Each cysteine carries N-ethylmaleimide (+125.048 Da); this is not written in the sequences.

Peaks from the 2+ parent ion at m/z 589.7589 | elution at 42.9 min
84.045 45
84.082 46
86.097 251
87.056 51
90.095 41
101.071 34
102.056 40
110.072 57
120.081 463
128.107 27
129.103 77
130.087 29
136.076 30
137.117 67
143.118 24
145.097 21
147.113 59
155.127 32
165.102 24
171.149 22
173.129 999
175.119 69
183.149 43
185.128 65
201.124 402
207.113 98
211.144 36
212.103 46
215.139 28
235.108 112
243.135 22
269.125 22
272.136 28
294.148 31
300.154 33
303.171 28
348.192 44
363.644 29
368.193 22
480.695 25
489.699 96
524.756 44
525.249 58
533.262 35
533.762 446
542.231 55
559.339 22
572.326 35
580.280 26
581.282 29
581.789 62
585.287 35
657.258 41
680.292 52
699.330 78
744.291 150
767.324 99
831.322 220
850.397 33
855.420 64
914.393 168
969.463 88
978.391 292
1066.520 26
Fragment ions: {"y1 +K": 147.113, "y2 +M[Oxidation]": 294.148, "y4 +TM[Oxidation]": 542.231, "y5 +D": 657.258, "y6 +S": 744.291, "y7 +S": 831.322, "y8 +F": 978.391, "y8++": 489.699, "b2 +SI": 201.124, "b3 +F": 348.192, "y1-H2O": 129.103, "y1-NH3": 130.087, "y6-CH4SO": 680.292, "y6-H2O++": 363.644, "y7-CH4SO": 767.324, "y8-CH4SO": 914.393, "y8-H2O++": 480.695, "a2": 173.129, "int. FS-CO": 207.113, "int. FS": 235.108, "immonium K-NH3": 84.082, "immonium L/I": 86.097, "immonium F": 120.081}
Sequences that fit:
1. SIFSSDTM[Oxidation]M[Oxidation]K (confidence 0.99)
Theoretical neutral mass: 1177.4995 Da; Mass error: +3.2 ppm; Share of listed intensity explained: 65%; Bonds covered: 7 of 9; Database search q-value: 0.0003; From protein: RE08101p (Tm1, Q8IGY1); Protein positions: 479-488; Protein's organism: Drosophila melanogaster; Neutral mass: 1177.503 Da; Stretches of unproven order: S1-I2, T7-M8

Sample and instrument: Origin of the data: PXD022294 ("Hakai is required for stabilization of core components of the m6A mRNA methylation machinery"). Taxonomy: Drosophila melanogaster. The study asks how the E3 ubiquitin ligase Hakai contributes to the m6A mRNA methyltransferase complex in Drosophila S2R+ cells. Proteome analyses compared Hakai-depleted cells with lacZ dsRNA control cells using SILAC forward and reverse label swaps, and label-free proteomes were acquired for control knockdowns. The sample: strain: S2R+; material: cells; silac mix: Hakai knockdown (heavy) vs lacZ control knockdown (light), forward. Enzyme: trypsin. The spectra come from Q Exactive Plus, and fragmentation was by HCD.